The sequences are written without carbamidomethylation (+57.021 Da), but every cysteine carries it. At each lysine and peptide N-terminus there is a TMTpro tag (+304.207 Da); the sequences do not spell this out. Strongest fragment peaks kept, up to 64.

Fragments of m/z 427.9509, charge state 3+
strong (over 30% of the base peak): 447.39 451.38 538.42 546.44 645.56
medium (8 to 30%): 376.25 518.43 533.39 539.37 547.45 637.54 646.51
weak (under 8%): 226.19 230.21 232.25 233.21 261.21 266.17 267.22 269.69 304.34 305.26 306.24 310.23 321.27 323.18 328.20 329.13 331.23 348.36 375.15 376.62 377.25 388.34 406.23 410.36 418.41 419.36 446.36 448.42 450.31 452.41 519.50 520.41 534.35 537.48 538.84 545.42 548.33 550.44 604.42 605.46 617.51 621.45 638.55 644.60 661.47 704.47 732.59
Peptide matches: {"AAVVVSK": "99%"}
Modifications: only the fixed ones; Formula: C46[13C]14H106N10[15N]4O15; Calculated monoisotopic mass: 1280.8313 Da; Precursor error: -0.3 ppm; Matched intensity: 76%; Cleavages seen: 6 of 6; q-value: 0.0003; Protein: Nucleolar and coiled-body phosphoprotein 1 (NOLC1, Q14978); Residues: 573-579; Observed mass: 1280.831 Da
Annotation: {"546.44": "b3", "538.42": "y2", "447.39": "b2", "451.38": "y1", "645.56": "b4", "637.54": "y3", "376.25": "b1", "547.45": "b3 iso1", "518.43": "a3", "646.51": "b4 iso1", "448.42": "b2 iso1", "452.41": "y1 iso1", "418.41": "y5++", "638.55": "y3 iso1", "348.36": "a1"}

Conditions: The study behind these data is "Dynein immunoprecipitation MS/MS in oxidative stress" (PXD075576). Species sampled: Homo sapiens. The digestion used trypsin. The mass spectrometer used was Orbitrap Eclipse, with HCD as the fragmentation method. Expect fragment mass errors of up to 0.5 m/z.